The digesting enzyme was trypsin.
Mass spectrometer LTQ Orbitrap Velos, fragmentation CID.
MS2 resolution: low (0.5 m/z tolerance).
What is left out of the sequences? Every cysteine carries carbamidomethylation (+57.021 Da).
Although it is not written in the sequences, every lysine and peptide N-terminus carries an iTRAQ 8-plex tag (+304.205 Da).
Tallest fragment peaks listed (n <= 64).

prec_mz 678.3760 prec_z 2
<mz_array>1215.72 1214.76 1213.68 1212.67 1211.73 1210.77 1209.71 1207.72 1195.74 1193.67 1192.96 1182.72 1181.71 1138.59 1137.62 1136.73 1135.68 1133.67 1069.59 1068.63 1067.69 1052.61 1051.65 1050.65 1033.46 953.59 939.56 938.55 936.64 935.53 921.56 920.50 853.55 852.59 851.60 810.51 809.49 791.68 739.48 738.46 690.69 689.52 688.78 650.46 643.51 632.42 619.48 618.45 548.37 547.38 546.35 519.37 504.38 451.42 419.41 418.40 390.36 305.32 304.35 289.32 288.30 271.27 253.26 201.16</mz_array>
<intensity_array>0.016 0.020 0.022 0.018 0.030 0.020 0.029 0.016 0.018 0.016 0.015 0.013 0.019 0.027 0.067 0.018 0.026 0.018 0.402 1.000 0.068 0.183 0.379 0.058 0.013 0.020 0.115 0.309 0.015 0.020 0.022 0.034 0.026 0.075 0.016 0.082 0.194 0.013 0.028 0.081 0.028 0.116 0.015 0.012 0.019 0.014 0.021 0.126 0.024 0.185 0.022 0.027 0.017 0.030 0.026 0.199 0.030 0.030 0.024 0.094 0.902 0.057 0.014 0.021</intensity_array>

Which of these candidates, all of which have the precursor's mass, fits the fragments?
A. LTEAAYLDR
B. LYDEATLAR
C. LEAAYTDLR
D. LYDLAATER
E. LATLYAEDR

LEAAYTDLR, candidate C. For the b and y ions, the match counts are 6 for A, 3 for B, 13 for C, 7 for D and 4 for E.

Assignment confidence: high
Fragment annotation:
m/z 1068.63: b7
m/z 288.30: y2
m/z 1069.59: b7 M+1
m/z 938.55: y8
m/z 418.40: b1
m/z 809.49: y7
m/z 547.38: b2
m/z 618.45: b3
m/z 689.52: b4
m/z 939.56: y8 M+1
m/z 810.51: y7 M+1
m/z 738.46: y6
m/z 852.59: b5
m/z 1050.65: b7-H2O
m/z 271.27: y2-NH3
m/z 920.50: y8-H2O
m/z 390.36: a1
m/z 739.48: y6 M+1
m/z 690.69: b4 M+1
m/z 519.37: a2
m/z 853.55: b5 M+1
m/z 419.41: b1 M+1
m/z 548.37: b2 M+1
m/z 619.48: b3 M+1
m/z 953.59: b6
m/z 935.53: b6-H2O
m/z 1181.71: b8
m/z 936.64: b6-H2O M+1
m/z 1182.72: b8 M+1